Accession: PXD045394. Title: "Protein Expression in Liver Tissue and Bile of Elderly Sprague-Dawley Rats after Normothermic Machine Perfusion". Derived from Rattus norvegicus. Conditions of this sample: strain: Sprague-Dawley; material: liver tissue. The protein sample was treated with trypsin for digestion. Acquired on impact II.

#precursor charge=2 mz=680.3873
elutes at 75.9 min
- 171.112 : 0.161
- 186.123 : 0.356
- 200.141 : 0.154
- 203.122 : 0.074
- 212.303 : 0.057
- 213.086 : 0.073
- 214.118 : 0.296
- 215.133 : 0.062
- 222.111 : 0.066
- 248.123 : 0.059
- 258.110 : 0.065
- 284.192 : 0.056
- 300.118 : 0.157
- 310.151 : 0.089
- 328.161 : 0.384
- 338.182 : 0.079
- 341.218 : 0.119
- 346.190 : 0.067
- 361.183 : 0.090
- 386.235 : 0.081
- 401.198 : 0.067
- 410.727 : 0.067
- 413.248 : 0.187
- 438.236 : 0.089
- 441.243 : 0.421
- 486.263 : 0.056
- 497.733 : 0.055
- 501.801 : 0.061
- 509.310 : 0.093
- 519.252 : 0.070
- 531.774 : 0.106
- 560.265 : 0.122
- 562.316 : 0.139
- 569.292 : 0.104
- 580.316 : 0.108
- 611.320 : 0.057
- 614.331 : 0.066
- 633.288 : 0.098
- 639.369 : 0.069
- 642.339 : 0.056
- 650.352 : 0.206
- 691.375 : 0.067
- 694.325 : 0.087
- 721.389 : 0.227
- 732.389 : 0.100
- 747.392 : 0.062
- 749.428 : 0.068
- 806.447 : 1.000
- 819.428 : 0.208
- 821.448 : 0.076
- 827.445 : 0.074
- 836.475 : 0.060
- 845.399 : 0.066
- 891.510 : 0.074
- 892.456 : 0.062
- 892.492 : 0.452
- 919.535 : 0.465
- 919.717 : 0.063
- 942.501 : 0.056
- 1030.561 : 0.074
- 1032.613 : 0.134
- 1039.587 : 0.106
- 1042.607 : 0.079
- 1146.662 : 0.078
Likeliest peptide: NVNLIGTFNVIR, probability 90%
Modifications: none
Explained intensity: 43%
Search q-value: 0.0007
Source protein: 3-hydroxyacyl-CoA dehydrogenase type-2 (Hsd17b10, O70351)
Observed mass: 1358.760 Da
Order not fixed by the main ion series: N1-V2, T7-R12
Peak identities: y6 749.428; y7 806.447; y8 919.535; y9 1032.613; y10 1146.662; b2 214.118; b3 328.161; b4 441.243; b3-H2O 310.151; a2 186.123; a4 413.248; NLI internal 341.218; FNV internal 361.183